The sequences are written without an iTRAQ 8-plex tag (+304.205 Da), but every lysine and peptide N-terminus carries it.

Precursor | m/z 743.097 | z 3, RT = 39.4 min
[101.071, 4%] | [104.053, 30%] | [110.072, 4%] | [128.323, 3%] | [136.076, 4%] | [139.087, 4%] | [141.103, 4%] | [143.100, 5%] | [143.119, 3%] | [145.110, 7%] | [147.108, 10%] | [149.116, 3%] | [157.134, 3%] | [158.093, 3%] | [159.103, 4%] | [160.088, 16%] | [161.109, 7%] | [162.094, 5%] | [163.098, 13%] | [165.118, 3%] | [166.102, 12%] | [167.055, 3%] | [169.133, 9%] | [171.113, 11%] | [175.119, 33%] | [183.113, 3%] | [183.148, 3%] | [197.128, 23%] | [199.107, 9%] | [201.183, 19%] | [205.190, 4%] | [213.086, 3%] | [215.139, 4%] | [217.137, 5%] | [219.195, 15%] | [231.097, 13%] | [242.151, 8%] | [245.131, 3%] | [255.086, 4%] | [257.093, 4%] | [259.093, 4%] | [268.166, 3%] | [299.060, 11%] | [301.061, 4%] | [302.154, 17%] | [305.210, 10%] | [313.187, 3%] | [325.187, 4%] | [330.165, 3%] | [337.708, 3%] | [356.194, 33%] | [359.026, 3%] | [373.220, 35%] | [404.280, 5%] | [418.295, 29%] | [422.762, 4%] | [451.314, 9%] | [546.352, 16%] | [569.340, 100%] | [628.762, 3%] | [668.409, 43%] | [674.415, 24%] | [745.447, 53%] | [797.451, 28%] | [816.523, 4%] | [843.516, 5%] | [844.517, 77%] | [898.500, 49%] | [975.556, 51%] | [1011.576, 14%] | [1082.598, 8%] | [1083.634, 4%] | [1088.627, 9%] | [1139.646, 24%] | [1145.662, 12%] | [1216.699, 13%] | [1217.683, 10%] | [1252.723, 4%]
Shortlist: {"LQQAVMLGALTEVPVPTR": "near certain"}
Molecular formula: C92[13C]7H171N26[15N]O28S
Explained intensity: 77%
Bonds covered: 15 of 17
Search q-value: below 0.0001
Residues the ladder does not order: P14-V15, P16-T17
Assignments:
- 175.119: y1 +R
- 373.220: y3 +PT
- 569.340: y5 +PV
- 668.409: y6 +V
- 797.451: y7 +E
- 898.500: y8 +T
- 1011.576: y9 +L
- 1139.646: y11 +GA
- 1252.723: y12 +L
- 418.295: b1 +L
- 546.352: b2 +Q
- 674.415: b3 +Q
- 745.447: b4 +A
- 844.517: b5 +V
- 975.556: b6 +M
- 1088.627: b7 +L
- 1145.662: b8 +G
- 1216.699: b9 +A
- 158.093: y1-NH3
- 356.194: y3-NH3
- 816.523: a5
- 143.119: int AV-CO
- 169.133: int VP-CO
- 171.113: int AV
- 197.128: int VP
- 199.107: int PT
- 213.086: int TE-H2O
- 215.139: int LT
- 217.137: int ML-CO
- 231.097: int TE
- 242.151: int LGA
- 245.131: int ML
- 302.154: int AVM
- 330.165: int TEV
- 101.071: imm(Q)
- 104.053: imm(M)
- 305.210: whole tag

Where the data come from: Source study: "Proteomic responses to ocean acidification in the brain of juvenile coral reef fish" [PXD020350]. Species sampled: Acanthochromis polyacanthus. Recorded for this sample: material: whole brain; time: juvenile, 5 weeks old; extract: protein, tryptic peptides, SCX fractionated; mixed channels: control and elevated CO2 (short-term, long-term, inter-generational) for sensitive and tolerant parental phenotypes. Protease: trypsin. Analysis was carried out on Q Exactive HF.